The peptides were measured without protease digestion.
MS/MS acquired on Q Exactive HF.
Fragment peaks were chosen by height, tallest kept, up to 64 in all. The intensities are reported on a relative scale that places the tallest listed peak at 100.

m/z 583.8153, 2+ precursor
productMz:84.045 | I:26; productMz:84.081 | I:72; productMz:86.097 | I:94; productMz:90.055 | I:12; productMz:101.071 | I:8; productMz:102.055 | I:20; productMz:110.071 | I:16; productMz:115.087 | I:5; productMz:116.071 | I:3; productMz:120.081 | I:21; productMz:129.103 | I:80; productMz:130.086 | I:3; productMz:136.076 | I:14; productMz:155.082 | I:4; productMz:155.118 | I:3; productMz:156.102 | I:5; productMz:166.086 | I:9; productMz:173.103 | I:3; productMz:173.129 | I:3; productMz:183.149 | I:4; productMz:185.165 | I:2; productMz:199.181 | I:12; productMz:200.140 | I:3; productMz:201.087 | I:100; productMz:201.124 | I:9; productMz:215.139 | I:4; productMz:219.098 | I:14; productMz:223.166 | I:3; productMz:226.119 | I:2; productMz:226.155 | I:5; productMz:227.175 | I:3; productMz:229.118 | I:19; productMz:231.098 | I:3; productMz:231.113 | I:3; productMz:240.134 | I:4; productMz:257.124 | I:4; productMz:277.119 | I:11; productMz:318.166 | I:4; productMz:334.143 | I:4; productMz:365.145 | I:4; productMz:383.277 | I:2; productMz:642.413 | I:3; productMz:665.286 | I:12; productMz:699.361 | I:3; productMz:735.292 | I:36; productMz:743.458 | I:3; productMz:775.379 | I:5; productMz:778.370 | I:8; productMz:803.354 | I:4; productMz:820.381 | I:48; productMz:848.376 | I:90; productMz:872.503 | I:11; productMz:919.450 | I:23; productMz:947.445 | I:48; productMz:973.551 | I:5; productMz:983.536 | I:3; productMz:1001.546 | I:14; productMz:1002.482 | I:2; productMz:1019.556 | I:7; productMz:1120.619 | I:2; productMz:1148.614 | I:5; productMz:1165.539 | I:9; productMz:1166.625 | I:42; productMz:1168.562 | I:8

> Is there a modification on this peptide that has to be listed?
Nope.

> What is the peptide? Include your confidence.
1. IIRKMTEEF (confident)

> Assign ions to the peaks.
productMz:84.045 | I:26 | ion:Imm-E-H2O; productMz:84.081 | I:72 | ion:Imm-K-NH3; productMz:86.097 | I:94 | ion:Imm-L/I; productMz:90.055 | I:12 | ion:none; productMz:101.071 | I:8 | ion:none; productMz:102.055 | I:20 | ion:Imm-E; productMz:110.071 | I:16 | ion:none; productMz:115.087 | I:5 | ion:none; productMz:116.071 | I:3 | ion:none; productMz:120.081 | I:21 | ion:Imm-F; productMz:129.103 | I:80 | ion:none; productMz:130.086 | I:3 | ion:none; productMz:136.076 | I:14 | ion:none; productMz:155.082 | I:4 | ion:none; productMz:155.118 | I:3 | ion:none; productMz:156.102 | I:5 | ion:none; productMz:166.086 | I:9 | ion:y1; productMz:173.103 | I:3 | ion:none; productMz:173.129 | I:3 | ion:none; productMz:183.149 | I:4 | ion:none; productMz:185.165 | I:2 | ion:none; productMz:199.181 | I:12 | ion:a2; productMz:200.140 | I:3 | ion:none; productMz:201.087 | I:100 | ion:none; productMz:201.124 | I:9 | ion:none; productMz:215.139 | I:4 | ion:none; productMz:219.098 | I:14 | ion:none; productMz:223.166 | I:3 | ion:none; productMz:226.119 | I:2 | ion:none; productMz:226.155 | I:5 | ion:none; productMz:227.175 | I:3 | ion:b2; productMz:229.118 | I:19 | ion:none; productMz:231.098 | I:3 | ion:none; productMz:231.113 | I:3 | ion:none; productMz:240.134 | I:4 | ion:none; productMz:257.124 | I:4 | ion:none; productMz:277.119 | I:11 | ion:y2-H2O; productMz:318.166 | I:4 | ion:none; productMz:334.143 | I:4 | ion:none; productMz:365.145 | I:4 | ion:none; productMz:383.277 | I:2 | ion:b3; productMz:642.413 | I:3 | ion:b5; productMz:665.286 | I:12 | ion:none; productMz:699.361 | I:3 | ion:none; productMz:735.292 | I:36 | ion:none; productMz:743.458 | I:3 | ion:b6; productMz:775.379 | I:5 | ion:none; productMz:778.370 | I:8 | ion:none; productMz:803.354 | I:4 | ion:none; productMz:820.381 | I:48 | ion:none; productMz:848.376 | I:90 | ion:none; productMz:872.503 | I:11 | ion:b7; productMz:919.450 | I:23 | ion:none; productMz:947.445 | I:48 | ion:none; productMz:973.551 | I:5 | ion:a8; productMz:983.536 | I:3 | ion:b8-H2O; productMz:1001.546 | I:14 | ion:b8; productMz:1002.482 | I:2 | ion:none; productMz:1019.556 | I:7 | ion:none; productMz:1120.619 | I:2 | ion:none; productMz:1148.614 | I:5 | ion:none; productMz:1165.539 | I:9 | ion:none; productMz:1166.625 | I:42 | ion:precursor; productMz:1168.562 | I:8 | ion:none

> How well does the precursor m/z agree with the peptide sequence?
Theoretical m/z 583.8155; mass error -0.4 ppm.

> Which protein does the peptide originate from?
Cohesin subunit SA-1 (STAG1, Q8WVM7, Homo sapiens), residues 147 to 155; it is shared, with other genes numbering 1.